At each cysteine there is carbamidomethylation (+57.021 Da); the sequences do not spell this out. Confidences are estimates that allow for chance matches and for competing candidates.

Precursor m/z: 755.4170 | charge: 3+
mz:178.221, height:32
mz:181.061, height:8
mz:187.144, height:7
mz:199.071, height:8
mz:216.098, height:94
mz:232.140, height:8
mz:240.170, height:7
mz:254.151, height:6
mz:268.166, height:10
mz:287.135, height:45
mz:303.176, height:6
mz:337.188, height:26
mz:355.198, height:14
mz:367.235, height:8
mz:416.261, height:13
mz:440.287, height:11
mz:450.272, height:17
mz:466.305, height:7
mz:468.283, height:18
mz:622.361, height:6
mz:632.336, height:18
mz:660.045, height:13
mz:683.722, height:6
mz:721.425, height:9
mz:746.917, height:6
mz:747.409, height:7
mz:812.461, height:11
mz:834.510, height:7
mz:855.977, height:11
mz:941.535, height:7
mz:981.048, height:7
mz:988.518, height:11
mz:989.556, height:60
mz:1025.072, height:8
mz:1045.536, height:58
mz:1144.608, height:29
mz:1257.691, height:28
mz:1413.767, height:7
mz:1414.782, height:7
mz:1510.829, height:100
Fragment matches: 232.140 -> y2; 303.176 -> y3; 416.261 -> y4; 632.336 -> y6; 988.518 -> y8; 1045.536 -> y9; 1144.608 -> y10; 1257.691 -> y11; 1413.767 -> y13; 1510.829 -> y14; 812.461 -> y15(2+); 855.977 -> y16(2+); 989.556 -> y19(2+); 1025.072 -> y20(2+); 683.722 -> y20(3+); 216.098 -> b2; 287.135 -> b3; 746.917 -> y14-18(2+); 747.409 -> y14-17(2+); 981.048 -> y19-17(2+); 199.071 -> b2-17; 254.151 -> internal PGV; 268.166 -> internal PGI; 355.198 -> internal PGIS; 367.235 -> internal LPGV; 466.305 -> internal PGVLV; 468.283 -> internal PGISL; 1414.782 -> y13 isotope
Matches:
- SQAPGISLPGVLVGNK[GG]TDLAGR, probability 99%
Modified residues: a diglycine remnant of ubiquitin on K16
Theoretical neutral mass: 2263.2284 Da
Precursor mass error: +0.3 ppm
Share of listed intensity explained: 80%
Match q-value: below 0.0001
Protein match: Intraflagellar transport protein 27 homolog (IFT27, Q9BW83)
Position in protein: 109-130
Taxon: Homo sapiens
Measured neutral mass: 2263.229 Da
Order not fixed by the main ion series: S1-Q2, P4-I6, G10-V11, N15-K16, T17-D18, G21-R22

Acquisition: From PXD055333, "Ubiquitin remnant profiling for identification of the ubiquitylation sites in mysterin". The material is from Homo sapiens. Sample conditions: strain: HEK293T; material: cells; genotype: mysterin RING finger mutant (H4014N) overexpression; extract: K-ε-GG ubiquitin remnant peptide enrichment. The proteins had been digested by trypsin. Acquired on Orbitrap Fusion Lumos with HCD.